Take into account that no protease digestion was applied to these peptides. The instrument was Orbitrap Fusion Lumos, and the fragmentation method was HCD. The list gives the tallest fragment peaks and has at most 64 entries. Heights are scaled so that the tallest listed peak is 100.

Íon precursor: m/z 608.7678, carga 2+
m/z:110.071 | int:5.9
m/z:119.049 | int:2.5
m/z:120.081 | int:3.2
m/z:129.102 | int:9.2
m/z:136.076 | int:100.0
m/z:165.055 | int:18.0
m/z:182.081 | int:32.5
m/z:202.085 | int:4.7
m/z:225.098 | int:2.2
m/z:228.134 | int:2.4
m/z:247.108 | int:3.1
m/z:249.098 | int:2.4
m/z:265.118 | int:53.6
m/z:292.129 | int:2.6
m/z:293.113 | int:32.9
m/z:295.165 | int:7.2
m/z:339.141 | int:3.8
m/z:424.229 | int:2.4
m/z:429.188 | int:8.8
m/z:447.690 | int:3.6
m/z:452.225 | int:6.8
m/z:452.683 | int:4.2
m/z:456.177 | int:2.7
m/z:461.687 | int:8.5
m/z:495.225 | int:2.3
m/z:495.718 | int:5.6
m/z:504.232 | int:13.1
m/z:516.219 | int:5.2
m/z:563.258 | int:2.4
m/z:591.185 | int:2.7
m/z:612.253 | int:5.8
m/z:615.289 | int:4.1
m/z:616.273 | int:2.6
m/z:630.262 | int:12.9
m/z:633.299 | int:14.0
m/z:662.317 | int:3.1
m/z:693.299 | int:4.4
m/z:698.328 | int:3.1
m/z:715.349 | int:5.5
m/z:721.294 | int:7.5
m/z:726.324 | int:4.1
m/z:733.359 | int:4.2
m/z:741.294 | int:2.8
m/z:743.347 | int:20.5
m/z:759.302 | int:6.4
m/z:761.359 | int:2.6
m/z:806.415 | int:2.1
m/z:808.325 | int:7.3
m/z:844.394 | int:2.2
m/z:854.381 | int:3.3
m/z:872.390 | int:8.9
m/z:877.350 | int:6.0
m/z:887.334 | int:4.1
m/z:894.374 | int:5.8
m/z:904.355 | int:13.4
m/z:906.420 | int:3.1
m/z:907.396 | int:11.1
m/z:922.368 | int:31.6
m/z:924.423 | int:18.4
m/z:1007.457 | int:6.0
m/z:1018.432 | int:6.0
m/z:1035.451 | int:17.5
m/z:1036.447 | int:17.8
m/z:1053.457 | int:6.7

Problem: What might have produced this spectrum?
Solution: YEYQHSNLY, high

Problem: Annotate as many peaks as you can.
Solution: 182.08 y1 | 295.17 y2 | 633.30 y5 | 761.36 y6 | 924.42 y7 | 1053.46 y8 | 293.11 b2 | 456.18 b3 | 721.29 b5 | 808.33 b6 | 922.37 b7 | 461.69 b7^2+ | 1035.45 b8 | 615.29 y5-H2O | 616.27 y5-NH3 | 743.35 y6-H2O | 907.40 y7-NH3 | 904.36 b7-H2O | 452.68 b7-H2O^2+ | 1018.43 b8-NH3 | 265.12 a2 | 693.30 a5 | 894.37 a7 | 1007.46 a8 | 225.10 internal HS | 228.13 internal NL | 292.13 internal YQ | 339.14 internal HSN | 429.19 internal YQH | 452.23 internal HSNL | 516.22 internal YQHS | 110.07 immonium H | 136.08 immonium Y | 1036.45 b8 M+1

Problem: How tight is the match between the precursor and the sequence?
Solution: m/z calculated: 608.7671. Resulting error: +1.1 ppm.